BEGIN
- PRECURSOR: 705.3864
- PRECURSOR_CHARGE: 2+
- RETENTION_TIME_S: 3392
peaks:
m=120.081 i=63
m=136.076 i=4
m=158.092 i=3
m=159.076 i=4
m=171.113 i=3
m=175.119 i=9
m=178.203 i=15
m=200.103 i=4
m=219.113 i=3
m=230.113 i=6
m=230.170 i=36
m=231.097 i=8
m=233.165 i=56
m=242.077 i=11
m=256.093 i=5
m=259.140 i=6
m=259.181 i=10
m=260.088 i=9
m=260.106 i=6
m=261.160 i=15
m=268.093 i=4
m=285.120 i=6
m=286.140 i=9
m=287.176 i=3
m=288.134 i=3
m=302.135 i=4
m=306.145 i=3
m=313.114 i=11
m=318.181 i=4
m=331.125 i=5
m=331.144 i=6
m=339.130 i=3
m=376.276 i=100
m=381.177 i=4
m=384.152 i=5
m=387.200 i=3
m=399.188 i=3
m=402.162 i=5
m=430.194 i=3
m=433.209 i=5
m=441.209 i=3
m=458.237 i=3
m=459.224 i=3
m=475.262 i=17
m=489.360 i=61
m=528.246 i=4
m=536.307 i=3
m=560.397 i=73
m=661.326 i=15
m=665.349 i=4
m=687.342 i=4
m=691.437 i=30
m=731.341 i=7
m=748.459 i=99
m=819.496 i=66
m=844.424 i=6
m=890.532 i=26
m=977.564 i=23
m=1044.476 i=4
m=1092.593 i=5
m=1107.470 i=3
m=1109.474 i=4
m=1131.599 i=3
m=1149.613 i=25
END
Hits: {"FLGDSAAGMAIK[TMT6plex]": 0.99}
Modifications: a TMT 6/10/11-plex tag on K12
Monoisotopic mass: 1408.7587 Da
Error: -0.3 ppm
Matched intensity: 79%
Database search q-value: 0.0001
Precursor neutral mass: 1408.758 Da
Annotated peaks: 120.081 (immonium F), 159.076 (internal SA), 171.113 (internal LG), 200.103 (internal AAG), 230.113 (internal SAA), 230.170 (whole tag), 233.165 (a2), 242.077 (internal GDS-H2O), 260.088 (internal GDS), 260.106 (internal AGM), 261.160 (b2), 286.140 (internal LGD), 318.181 (b3), 331.125 (internal GDSA), 331.144 (internal AAGM), 376.276 (y1), 433.209 (b4), 489.360 (y2), 560.397 (y3), 691.437 (y4), 748.459 (y5), 819.496 (y6), 890.532 (y7), 977.564 (y8), 1092.593 (y9), 1131.599 (y10-H2O), 1149.613 (y10)

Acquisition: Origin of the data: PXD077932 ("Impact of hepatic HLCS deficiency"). The sample originates from Mus musculus. Conditions of this sample: run type: fraction series; material: liver; genotype: Hlcs floxed; time: 24 h fasted; tmt mix: eGFP-injected control and iCre-injected Hlcs liver knockout; fraction: 4. Proteins were proteolysed with trypsin. MS2 spectra: HCD, acquired on Orbitrap Fusion Lumos.